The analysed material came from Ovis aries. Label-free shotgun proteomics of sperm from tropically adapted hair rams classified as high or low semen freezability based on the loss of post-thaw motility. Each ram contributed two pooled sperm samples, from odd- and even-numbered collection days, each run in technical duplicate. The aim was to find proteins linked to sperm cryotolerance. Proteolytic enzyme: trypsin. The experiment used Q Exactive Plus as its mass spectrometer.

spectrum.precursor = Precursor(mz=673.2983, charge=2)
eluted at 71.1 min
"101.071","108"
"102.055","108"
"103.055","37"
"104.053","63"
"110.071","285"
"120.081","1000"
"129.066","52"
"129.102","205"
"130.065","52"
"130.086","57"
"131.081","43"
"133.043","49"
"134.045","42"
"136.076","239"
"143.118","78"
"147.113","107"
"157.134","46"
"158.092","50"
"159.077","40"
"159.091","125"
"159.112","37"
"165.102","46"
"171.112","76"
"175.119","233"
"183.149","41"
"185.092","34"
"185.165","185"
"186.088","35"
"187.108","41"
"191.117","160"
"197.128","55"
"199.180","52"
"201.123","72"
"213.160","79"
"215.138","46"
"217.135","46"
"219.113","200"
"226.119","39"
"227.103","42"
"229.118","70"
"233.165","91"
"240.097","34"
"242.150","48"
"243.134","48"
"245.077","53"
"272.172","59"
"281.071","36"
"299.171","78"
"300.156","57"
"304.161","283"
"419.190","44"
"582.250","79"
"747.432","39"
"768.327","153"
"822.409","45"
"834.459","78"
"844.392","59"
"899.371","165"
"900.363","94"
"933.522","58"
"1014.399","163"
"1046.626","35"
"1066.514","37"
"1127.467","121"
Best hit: FAIDMWYDER
ID confidence: 99%
Next best: none close
Calculated mass: 1344.5809 Da | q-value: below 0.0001 | Residues whose order the peaks leave open: F1-A2
What each peak is: imm E 102.055, imm M 104.053, imm F 120.081, imm Y 136.076, y1-NH3 158.092, imm W 159.091, y1 175.119, a2 191.117, ID-CO internal 201.123, b2 219.113, ID internal 229.118, DE internal 245.077, AID internal 300.156, y2 304.161, y3 419.190, y4 582.250, y5 768.327, y6 899.371, y7 1014.399